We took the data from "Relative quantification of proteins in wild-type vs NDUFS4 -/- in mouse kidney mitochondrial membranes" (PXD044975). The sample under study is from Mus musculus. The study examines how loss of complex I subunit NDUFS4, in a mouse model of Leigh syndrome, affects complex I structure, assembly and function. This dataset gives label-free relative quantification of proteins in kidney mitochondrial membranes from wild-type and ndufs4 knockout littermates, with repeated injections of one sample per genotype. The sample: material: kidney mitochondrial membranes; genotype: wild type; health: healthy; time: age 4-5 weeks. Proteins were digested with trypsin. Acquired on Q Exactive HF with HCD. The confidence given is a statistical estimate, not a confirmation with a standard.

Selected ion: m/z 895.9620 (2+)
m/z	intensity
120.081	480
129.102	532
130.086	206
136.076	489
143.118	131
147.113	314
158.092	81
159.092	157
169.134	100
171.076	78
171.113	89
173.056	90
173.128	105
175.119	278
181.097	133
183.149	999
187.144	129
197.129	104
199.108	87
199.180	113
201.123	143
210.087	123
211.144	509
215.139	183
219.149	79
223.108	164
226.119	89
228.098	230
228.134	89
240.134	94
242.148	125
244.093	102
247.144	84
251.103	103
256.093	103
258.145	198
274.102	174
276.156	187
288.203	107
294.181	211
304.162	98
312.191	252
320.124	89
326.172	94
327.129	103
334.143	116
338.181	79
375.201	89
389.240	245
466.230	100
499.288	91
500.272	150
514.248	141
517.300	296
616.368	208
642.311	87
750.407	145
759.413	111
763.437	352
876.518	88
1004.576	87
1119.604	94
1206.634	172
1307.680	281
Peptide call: DGTPLTSDQIFVQLEK (99%)
Precursor error: -0.2 ppm | Share of listed intensity explained: 48% | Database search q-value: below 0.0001 | Protein match: Carnitine O-acetyltransferase (Crat, P47934) | Residues: 220-235 | Neutral mass: 1789.909 Da | Specificity: one end was not made by the enzyme | Residues whose order the peaks leave open: D1-G2, P4-L5
Peak annotations: 120.081: F immonium; 129.102: y1-H2O; 130.086: y1-NH3; 147.113: y1; 173.056: b2; 256.093: b3-H2O; 258.145: y2-H2O; 274.102: b3; 276.156: y2; 294.181: internal TPL-H2O; 312.191: internal TPL; 375.201: internal FVQ; 389.240: y3; 466.230: b5-H2O; 499.288: y4-H2O; 500.272: y4-NH3; 514.248: internal PLTSD; 517.300: y4; 616.368: y5; 642.311: internal PLTSDQ; 750.407: y13-H2O++; 759.413: y13++; 763.437: y6; 876.518: y7; 1004.576: y8; 1119.604: y9; 1206.634: y10; 1307.680: y11